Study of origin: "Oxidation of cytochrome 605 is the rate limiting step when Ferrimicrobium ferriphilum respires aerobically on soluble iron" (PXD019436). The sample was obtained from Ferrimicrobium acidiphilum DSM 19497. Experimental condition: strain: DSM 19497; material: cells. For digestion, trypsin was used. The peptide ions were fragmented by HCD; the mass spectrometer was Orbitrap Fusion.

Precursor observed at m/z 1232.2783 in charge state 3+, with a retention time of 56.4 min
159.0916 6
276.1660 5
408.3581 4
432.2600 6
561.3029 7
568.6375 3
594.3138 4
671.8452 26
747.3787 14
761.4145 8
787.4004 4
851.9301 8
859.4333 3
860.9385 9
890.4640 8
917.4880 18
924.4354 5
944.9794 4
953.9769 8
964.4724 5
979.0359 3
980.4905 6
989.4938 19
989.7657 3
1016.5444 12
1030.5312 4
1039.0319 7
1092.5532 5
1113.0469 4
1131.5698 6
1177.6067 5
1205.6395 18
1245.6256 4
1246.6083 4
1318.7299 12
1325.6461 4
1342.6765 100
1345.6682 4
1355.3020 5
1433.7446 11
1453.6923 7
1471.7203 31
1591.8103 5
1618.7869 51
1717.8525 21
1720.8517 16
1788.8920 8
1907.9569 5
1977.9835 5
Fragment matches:
* 276.1660 = y2 +TR
* 432.2600 = y4 +GV
* 561.3029 = y5 +E
* 747.3787 = y6 +W
* 917.4880 = y8 +GL
* 1016.5444 = y9 +V
* 1131.5698 = y10 +D
* 1245.6256 = y11 +N
* 1342.6765 = y12 +P
* 671.8452 = y12++
* 1471.7203 = y13 +E
* 1618.7869 = y14 +F
* 1717.8525 = y15 +V
* 859.4333 = y15++
* 1788.8920 = y16 +A
* 761.4145 = b6
* 890.4640 = b7 +E
* 1092.5532 = b9 +TT
* 1205.6395 = b10 +I
* 1318.7299 = b11 +L
* 1433.7446 = b12 +D
* 1591.8103 = b14 +GT
* 1720.8517 = b15 +Q(+0.98)
* 860.9385 = b15++
* 953.9769 = b16++ +W
* 1977.9835 = b17 +A
* 989.4938 = b17++
* 1039.0319 = b18++ +V
* 1325.6461 = y12-NH3
* 1453.6923 = y13-H2O
* 594.3138 = b10-H2O++
* 787.4004 = b14-H2O++
* 851.9301 = b15-H2O++
* 944.9794 = b16-H2O++
* 980.4905 = b17-H2O++
* 1030.5312 = b18-NH3++
* 159.0916 = immonium W
Proposed sequence: RLFNMVETTILDGTQ(+0.98)WAVFEPNDVGLWEGVTR
Estimated probability: 98%
Modifications: deamidation on Q15
Formula: C167H252N42O51S
Monoisotopic mass: 3693.8137 Da
Backbone bonds with an ion: 21 of 31
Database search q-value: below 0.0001
Source protein: Phage tail sheath protein (FEAC_28460, A0A0D8FR14)
Location: 420-451
Species: Ferrimicrobium acidiphilum
Order not shown by the fragments: R1-V6, G13-T14, G25-L26, G29-V30, T31-R32